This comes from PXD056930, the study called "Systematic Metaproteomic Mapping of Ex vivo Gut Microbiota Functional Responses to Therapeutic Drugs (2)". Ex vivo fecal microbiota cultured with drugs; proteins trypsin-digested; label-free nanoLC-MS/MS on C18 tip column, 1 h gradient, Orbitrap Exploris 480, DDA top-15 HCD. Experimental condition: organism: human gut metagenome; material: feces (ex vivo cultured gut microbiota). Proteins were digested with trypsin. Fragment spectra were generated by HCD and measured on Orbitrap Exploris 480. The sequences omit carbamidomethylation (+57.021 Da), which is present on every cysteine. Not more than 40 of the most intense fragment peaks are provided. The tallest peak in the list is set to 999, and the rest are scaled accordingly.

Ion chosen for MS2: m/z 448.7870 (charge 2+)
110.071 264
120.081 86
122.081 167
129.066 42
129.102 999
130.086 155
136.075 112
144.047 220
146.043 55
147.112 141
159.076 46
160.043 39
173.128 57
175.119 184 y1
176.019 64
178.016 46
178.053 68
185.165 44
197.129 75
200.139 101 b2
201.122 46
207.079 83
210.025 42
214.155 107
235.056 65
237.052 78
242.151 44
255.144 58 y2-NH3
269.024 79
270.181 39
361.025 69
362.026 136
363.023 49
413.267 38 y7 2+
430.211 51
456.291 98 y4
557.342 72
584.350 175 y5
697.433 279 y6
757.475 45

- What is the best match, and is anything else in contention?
  AKLQALPR (firm)

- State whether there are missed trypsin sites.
  Missed sites: 1, after K2.

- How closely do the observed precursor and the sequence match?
  The theoretical m/z is 448.7874, which gives an error of -1.0 ppm.